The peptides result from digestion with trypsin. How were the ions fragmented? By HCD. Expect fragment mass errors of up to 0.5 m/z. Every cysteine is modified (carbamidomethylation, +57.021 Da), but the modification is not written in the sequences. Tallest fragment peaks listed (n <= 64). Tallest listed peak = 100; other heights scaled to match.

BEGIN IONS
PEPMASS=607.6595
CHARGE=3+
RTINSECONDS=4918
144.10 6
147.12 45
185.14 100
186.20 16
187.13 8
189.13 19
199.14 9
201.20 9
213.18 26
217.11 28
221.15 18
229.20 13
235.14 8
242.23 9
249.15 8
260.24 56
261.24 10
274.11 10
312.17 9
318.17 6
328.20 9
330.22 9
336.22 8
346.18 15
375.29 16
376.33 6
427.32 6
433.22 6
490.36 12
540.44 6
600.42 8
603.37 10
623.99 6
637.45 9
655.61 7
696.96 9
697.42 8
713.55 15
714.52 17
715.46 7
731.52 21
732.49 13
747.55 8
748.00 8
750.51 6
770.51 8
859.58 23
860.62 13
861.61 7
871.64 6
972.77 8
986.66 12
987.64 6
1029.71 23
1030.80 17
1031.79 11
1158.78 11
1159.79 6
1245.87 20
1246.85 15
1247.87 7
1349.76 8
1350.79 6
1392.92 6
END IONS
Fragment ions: {"147.12": "y_1", "260.24": "y_2", "375.29": "y_3", "490.36": "y_4", "603.37": "y_5", "731.52": "y_6", "859.58": "y_7", "972.77": "y_8", "1029.71": "y_9", "1158.78": "y_10", "1245.87": "y_11", "1392.92": "y_12", "696.96": "y_12(2+)", "747.55": "y_13(2+)", "213.18": "b_2", "328.20": "b_3", "242.23": "y_2-H2O", "713.55": "y_6-H2O", "714.52": "y_6-NH3", "185.14": "a_2", "376.33": "y_3 iso1", "715.46": "y_6-NH3 iso1", "860.62": "y_7 iso1", "1030.80": "y_9 iso1", "1159.79": "y_10 iso1", "1246.85": "y_11 iso1"}
Assignment: VLDTFSEGLKQLDDLK [99%]
Modified residues: none
Molecular formula: C81H133N19O28
Monoisotopic mass: 1819.9567 Da
Precursor error: -0.0 ppm
Matched intensity: 58%
Bonds covered: 14 of 15
Measured neutral mass: 1819.957 Da